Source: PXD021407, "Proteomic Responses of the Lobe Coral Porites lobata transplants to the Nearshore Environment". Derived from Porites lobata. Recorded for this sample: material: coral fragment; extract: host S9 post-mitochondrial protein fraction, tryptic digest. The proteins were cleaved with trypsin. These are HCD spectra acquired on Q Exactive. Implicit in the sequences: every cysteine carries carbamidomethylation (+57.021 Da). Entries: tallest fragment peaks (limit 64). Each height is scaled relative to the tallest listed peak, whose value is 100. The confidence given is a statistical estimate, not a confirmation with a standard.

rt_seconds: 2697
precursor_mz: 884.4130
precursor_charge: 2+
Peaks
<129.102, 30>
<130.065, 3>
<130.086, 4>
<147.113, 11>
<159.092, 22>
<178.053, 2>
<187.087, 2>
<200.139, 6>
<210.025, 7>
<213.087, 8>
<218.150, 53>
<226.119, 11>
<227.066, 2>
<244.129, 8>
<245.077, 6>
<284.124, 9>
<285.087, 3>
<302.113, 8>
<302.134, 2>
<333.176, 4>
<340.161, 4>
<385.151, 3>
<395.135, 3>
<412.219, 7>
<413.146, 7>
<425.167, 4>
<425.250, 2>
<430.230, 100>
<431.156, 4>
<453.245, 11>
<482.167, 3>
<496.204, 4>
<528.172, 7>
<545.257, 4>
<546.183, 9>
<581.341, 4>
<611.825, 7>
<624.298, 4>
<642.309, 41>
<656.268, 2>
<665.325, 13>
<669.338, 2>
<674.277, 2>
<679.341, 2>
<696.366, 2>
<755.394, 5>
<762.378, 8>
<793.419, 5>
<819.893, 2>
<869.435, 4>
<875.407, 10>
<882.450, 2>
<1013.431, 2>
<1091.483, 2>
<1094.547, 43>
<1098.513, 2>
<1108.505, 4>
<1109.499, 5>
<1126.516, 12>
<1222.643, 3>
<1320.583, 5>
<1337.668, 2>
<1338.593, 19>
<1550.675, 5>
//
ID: EDWDKPQNIPDPDAK (0.99)
Modifications: none | Theoretical neutral mass: 1766.8111 Da | Precursor mass error: +0.2 ppm | Share of listed intensity explained: 91% | Backbone bonds with an ion: 13 of 14 | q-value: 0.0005 | From protein: Calreticulin (PLOB_00030976, A0ABN8MUR4) | Taxon: Porites lobata | Observed mass: 1766.811 Da | Termini: one end was not made by the enzyme
Ion assignments: y(1)-H2O (129.102), y(1)-NH3 (130.086), y(1) (147.113), immonium W (159.092), y(2)-H2O (200.139), internal PD (213.087), y(2) (218.150), internal PQ (226.119), b(2)-H2O (227.066), internal DK (244.129), b(2) (245.077), internal PDA (284.124), internal DW (302.113), y(3) (333.176), internal PQN (340.161), y(4)-H2O (412.219), b(3)-H2O (413.146), internal PDPD (425.167), y(4) (430.230), b(3) (431.156), internal PQNI (453.245), internal PDPDA (496.204), b(4)-H2O (528.172), y(5) (545.257), b(4) (546.183), y(11)²⁺ (611.825), y(6)-H2O (624.298), y(6) (642.309), b(5)-H2O (656.268), internal PQNIPD (665.325), y(12)²⁺ (669.338), b(5) (674.277), y(7) (755.394), y(13)²⁺ (762.378), y(14)²⁺ (819.893), y(8) (869.435), precursor-H2O²⁺ (875.407), b(8) (1013.431), y(10) (1094.547), b(9)-H2O (1108.505), b(9)-NH3 (1109.499), b(9) (1126.516), y(11) (1222.643), b(11)-H2O (1320.583), y(12) (1337.668), b(11) (1338.593), b(13) (1550.675)